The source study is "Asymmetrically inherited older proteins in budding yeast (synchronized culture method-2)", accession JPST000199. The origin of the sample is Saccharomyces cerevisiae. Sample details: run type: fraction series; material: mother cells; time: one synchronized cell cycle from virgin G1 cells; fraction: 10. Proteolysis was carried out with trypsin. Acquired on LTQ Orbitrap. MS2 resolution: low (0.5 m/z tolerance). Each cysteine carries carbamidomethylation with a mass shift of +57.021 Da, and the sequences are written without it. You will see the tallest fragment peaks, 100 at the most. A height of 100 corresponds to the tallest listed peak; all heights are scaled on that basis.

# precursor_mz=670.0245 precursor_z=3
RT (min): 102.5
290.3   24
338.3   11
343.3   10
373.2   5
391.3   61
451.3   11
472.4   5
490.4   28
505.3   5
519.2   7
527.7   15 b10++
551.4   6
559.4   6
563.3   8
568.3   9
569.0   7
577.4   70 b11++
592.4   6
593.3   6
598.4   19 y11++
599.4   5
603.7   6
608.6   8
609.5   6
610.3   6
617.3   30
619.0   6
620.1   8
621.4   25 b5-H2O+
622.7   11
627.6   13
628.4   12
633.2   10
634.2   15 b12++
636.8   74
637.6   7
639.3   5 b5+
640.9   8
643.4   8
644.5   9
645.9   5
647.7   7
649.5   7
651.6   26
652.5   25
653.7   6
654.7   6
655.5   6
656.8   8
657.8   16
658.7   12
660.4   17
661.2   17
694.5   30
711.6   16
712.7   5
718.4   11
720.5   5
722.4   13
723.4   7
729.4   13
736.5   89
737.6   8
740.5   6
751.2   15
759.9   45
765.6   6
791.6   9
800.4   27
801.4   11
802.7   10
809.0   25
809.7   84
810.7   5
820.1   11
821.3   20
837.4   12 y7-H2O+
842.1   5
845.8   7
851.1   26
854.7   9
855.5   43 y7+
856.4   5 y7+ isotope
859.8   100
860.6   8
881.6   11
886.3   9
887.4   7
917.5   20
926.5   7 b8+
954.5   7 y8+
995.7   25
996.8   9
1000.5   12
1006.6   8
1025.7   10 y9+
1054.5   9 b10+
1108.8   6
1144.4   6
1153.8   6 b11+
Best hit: K[Label:13C(6)]YNQVSSLGAVLDMVTDR[Label:13C(6)] (prob. 55%)
Measured neutral mass: 2007.052 Da